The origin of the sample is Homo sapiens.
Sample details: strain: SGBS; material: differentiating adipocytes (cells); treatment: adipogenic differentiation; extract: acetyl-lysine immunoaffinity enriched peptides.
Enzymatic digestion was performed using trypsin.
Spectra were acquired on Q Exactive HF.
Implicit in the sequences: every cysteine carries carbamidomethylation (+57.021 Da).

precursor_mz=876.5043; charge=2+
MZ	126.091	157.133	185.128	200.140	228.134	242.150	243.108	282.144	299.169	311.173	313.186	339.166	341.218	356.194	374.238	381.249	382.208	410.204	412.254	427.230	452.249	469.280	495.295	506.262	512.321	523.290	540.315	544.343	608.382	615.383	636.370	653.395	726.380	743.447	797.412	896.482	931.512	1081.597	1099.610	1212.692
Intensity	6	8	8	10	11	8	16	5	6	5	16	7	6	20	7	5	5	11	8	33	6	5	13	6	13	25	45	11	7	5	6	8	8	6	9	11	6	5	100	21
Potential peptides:
1) ALQNIIPASTGAAK[+42.0106]AVGK [95%]
Molecular formula: C77H134N22O24 | Explained intensity: 81% | Backbone bonds with an ion: 10 of 17 | Species: Homo sapiens | Measured neutral mass: 1750.994 Da | Peptide ends: one end was not made by the enzyme
Assignments:
126.091 → imm. K(ac)-NH3
157.133 → a2
185.128 → b2
200.140 → internal NI-CO
228.134 → internal NI
242.150 → internal LQ
243.108 → internal QN
313.186 → b3
341.218 → internal NII
356.194 → internal LQN
374.238 → y4
410.204 → b4-NH3
412.254 → internal AK[+42.0106]AV
427.230 → b4
512.321 → a5
523.290 → b5-NH3
540.315 → b5
544.343 → y5
615.383 → y6
636.370 → b6-NH3
653.395 → b6
743.447 → y8
931.512 → y10
1081.597 → y12-H2O
1099.610 → y12
1212.692 → y13